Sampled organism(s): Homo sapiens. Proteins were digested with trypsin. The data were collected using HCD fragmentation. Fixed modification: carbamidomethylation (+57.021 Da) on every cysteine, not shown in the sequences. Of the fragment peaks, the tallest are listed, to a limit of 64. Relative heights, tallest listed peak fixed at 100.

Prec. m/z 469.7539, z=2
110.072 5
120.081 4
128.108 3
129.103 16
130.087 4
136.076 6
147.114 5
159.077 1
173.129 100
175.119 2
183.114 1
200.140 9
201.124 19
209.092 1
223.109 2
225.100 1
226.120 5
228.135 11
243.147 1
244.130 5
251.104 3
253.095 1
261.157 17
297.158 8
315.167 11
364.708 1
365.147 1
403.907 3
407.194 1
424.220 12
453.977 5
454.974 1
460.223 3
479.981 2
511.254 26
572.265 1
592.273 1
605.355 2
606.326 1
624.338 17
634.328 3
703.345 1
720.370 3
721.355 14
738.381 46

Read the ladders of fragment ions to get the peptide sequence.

The precursor, m/z 469.7539 with charge state 2+, has neutral mass 937.493 Da.

Starting from water plus a proton (19.018), the y series reads from the C-terminus:
y1 147.114: +128.096 = K
y2 261.157: +114.043 = N
y3 424.220: +163.063 = Y
y4 511.254: +87.034 = S
y5 624.338: +113.084 = L/I
y6 738.381: +114.043 = N
Remaining mass between the last y ion and MH+: 200.12 = possibly L/I + S, or T + V (order not shown)

We read the b series from the N-terminus, starting from a proton (1.007):
b2 201.124: +200.117 = possibly L/I + S, or T + V (order not shown)
b3 315.167: +114.043 = N

The steps fix {200.117}NLSYNK, where a mass stands for residues that they leave open. Any L could be I.

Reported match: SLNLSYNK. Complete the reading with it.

200.117: SL, 200.116 by calculation
Peptide mass: 937.487 Da (calculated).

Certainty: almost certain
Fragment matches:
y1: 147.114
y2: 261.157
y3: 424.220
y4: 511.254
y5: 624.338
y6: 738.381
b2: 201.124
b3: 315.167
y1-H2O: 129.103
y1-NH3: 130.087
y2-H2O: 243.147
y2-NH3: 244.130
y3-NH3: 407.194
y5-H2O: 606.326
y6-H2O: 720.370
y6-NH3: 721.355
b2-H2O: 183.114
b3-H2O: 297.158
a2: 173.129
internal-LN-CO: 200.140
internal-SY-CO: 223.109
internal-LN: 228.135
internal-SY: 251.104
internal-SYN: 365.147
imm(Y): 136.076